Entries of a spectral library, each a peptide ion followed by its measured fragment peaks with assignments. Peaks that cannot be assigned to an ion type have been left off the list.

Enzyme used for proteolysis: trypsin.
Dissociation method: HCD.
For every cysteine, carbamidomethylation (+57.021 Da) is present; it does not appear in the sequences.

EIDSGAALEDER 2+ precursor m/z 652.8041
102.06 33 a(1)
158.09 12 y(1)-NH3
175.12 41 y(1)
215.14 100 a(2)
216.10 8 int(SGA)
225.12 33 b(2)-H2O
243.13 23 b(2)
304.16 28 y(2)
484.20 8 b(5)-H2O
548.23 12 y(4)
643.80 9 prec-H2O 2+
644.30 12 b(7)
661.31 18 y(5)
732.35 22 y(6)
803.39 10 y(7)
860.41 20 y(8)
947.43 16 y(9)
1062.47 47 y(10)
Match confidence: 99%

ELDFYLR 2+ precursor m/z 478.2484
84.05 25 immonium E-H2O
86.10 100 immonium L/I
88.04 11 immonium D
102.06 30 a(1)
120.08 64 immonium F
136.08 16 immonium Y
158.09 3 y(1)-NH3
175.12 30 y(1)
201.12 8 int(LD-CO)
215.14 38 a(2)
225.12 15 b(2)-H2O
229.12 2 int(LD)
235.11 15 int(DF-CO)
243.13 4 b(2)
263.10 5 int(DF)
271.18 7 y(2)-NH3
288.20 23 y(2)
340.15 6 b(3)-H2O
426.17 2 int(DFY)
434.24 3 y(3)-NH3
451.27 39 y(3)
598.34 24 y(4)
695.35 3 y(5)-H2O
713.36 32 y(5)
Match confidence: 99%

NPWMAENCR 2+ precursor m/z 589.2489
84.05 23 immonium E-H2O
87.06 9 a(1)
102.06 11 immonium E
158.09 6 y(1)-NH3
159.09 50 immonium W
173.09 9 int(AE-CO)
175.12 21 y(1)
184.11 15 a(2)
195.08 29 b(2)-NH3
201.09 6 int(AE)
212.10 7 b(2)
256.14 15 int(PW-CO)
284.14 18 int(PW)
318.12 8 y(2)-NH3
381.16 20 b(3)-NH3
398.18 18 b(3)
449.19 18 y(3)
532.23 8 y(8) 2+
578.24 20 y(4)
649.27 73 y(5)
780.31 100 y(6)
949.37 9 y(7)-NH3
966.39 36 y(7)
Match confidence: 99%

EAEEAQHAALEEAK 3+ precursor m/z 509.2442
110.07 80 immonium H
129.10 79 y(1)-H2O
130.09 39 y(1)-NH3
147.11 73 y(1)
173.09 71 a(2)
183.08 100 b(2)-H2O
200.10 18 int(AQ)
200.14 16 y(2)-H2O
201.09 32 b(2)
209.10 17 int(HA)
218.15 94 y(2)
231.10 12 int(EE-CO)
241.08 54 int(EE-H2O)
243.13 8 int(LE)
259.09 33 int(EE)
280.14 9 int(HAA)
312.12 36 b(3)-H2O
329.18 22 y(3)-H2O
330.13 12 b(3)
337.16 20 int(AQH)
347.19 19 y(3)
408.20 9 int(AQHA)
434.73 55 y(8) 2+
458.23 10 y(4)-H2O
476.23 27 y(4)
489.75 26 y(9)-H2O 2+
490.25 32 y(9)-NH3 2+
534.28 31 y(10) 2+
589.32 26 y(5)
589.79 26 y(11)-H2O 2+
590.29 28 y(11)-H2O 2+ M+1
598.80 21 y(11) 2+
654.31 23 y(12)-H2O 2+
660.36 42 y(6)
663.32 9 y(12) 2+
731.39 63 y(7)
868.45 45 y(8)
Match confidence: 99%

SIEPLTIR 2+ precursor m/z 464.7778
70.07 12 immonium P
74.06 3 immonium T
84.05 5 immonium E-H2O
86.10 38 immonium L/I
102.06 7 immonium E
158.09 1 y(1)-NH3
173.13 100 a(2)
175.12 11 y(1)
183.15 3 int(PL-CO)
187.14 3 int(LT-CO)
197.13 1 int(LT-H2O)
201.12 29 b(2)
211.14 2 int(PL)
215.14 3 int(LT)
243.13 1 int(IE)
271.18 1 y(2)-NH3
288.20 6 y(2)
294.18 3 int(PLT-H2O)
300.20 8 y(5) 2+
312.19 2 int(PLT)
330.17 2 b(3)
372.22 1 y(3)-NH3
389.25 11 y(3)
502.33 7 y(4)
582.36 2 y(5)-NH3
599.39 46 y(5)
710.42 5 y(6)-H2O
728.43 19 y(6)
Match confidence: 99%

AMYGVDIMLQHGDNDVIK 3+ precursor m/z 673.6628
147.11 57 y(1)
175.09 100 a(2)
203.09 44 b(2)
260.20 41 y(2)
588.34 23 y(5)
691.86 24 y(12) 2+
749.37 24 y(13) 2+
760.39 85 y(7)
827.42 38 y(15) 2+
897.45 70 y(8)
908.96 31 y(16) 2+
909.45 42 y(16) 2+ M+1
1008.47 23 y(9)-NH3
1025.49 26 y(9)
1138.58 31 y(10)
1269.63 33 y(11)
Match confidence: 99%